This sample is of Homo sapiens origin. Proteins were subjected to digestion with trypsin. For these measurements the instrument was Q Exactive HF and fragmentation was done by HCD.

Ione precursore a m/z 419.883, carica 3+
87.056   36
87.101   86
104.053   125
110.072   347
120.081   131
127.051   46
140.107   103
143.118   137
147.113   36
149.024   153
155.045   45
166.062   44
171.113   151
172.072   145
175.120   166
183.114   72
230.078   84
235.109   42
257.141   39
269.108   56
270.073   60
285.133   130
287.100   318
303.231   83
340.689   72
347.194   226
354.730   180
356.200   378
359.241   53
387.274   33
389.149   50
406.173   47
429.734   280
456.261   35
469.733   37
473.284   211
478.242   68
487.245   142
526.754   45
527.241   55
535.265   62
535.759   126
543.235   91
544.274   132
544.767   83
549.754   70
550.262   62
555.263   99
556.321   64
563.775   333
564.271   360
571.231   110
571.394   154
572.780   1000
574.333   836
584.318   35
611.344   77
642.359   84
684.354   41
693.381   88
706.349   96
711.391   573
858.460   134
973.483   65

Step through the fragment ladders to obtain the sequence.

The precursor ion (m/z 419.883, charge 3+) has a neutral mass of 1256.627 Da.

y ions read from the C-terminal end; the starting point is water plus a proton (19.018):
y1 175.120: +156.102 = R
y? 359.241: +184.121 = a gap consistent with A + L/I
y? 473.284: +114.043 = N
y? 574.333: +101.049 = T
y? 711.391: +137.058 = H
y? 858.460: +147.069 = F
y? 973.483: +115.023 = D
Whole peptide (MH+) minus the last y ion: 284.15 = a gap consistent with Q + R

What the steps support is <284.15>DFHTN<184.121>R; they leave the rest open.

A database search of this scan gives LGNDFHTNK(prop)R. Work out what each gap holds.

LGN weighs 284.148, for the gap of 284.15.
K(prop) weighs 184.121, for the gap of 184.121.
Calculated mass 1256.626 Da; observed 1256.627 Da.

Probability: 90%
Annotated peaks: {"y9(2+)": 572.78, "y4": 574.33, "y5": 711.39, "y5(2+)": 356.20, "y9-NH3(2+)": 564.27, "immonium H": 110.07, "y9-H2O(2+)": 563.78, "int GND": 287.10, "y6(2+)": 429.73, "y5-H2O(2+)": 347.19, "y3": 473.28, "y1": 175.12, "b2": 171.11, "int GN": 172.07, "y7(2+)": 487.25, "a2": 143.12, "y6": 858.46, "y8(2+)": 544.27, "immonium F": 120.08, "y8-NH3(2+)": 535.76, "y5-H2O": 693.38, "int ND": 230.08, "y7-H2O(2+)": 478.24, "y7": 973.48, "y4-H2O": 556.32, "y8-H2O(2+)": 535.27, "y2": 359.24, "immonium N": 87.06, "y3-NH3": 456.26}